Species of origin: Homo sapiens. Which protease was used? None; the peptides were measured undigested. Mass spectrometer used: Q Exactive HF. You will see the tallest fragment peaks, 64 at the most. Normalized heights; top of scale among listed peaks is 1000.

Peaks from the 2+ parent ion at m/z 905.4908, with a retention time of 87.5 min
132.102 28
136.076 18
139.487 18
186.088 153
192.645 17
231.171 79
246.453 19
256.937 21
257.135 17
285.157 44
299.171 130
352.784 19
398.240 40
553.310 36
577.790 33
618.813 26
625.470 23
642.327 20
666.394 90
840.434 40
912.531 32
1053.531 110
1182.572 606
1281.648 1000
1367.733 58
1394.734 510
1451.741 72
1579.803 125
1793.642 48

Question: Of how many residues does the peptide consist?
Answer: Residues: 17.

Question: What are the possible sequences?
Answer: APREVLTGNDEVIGQVL (prob. 99%)

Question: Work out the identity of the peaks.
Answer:
* 1281.65 = b12
* 1182.57 = b11
* 1394.73 = b13
* 186.09 = internal-GQ
* 299.17 = internal-IGQ
* 1579.80 = b15
* 1053.53 = b10
* 666.39 = b6
* 231.17 = y2
* 1451.74 = b14
* 285.16 = internal-GQV
* 398.24 = y4-H2O
* 553.31 = b5
* 132.10 = y1

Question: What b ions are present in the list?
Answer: b5, b6, b10, b11, b12, b13, b14 and b15.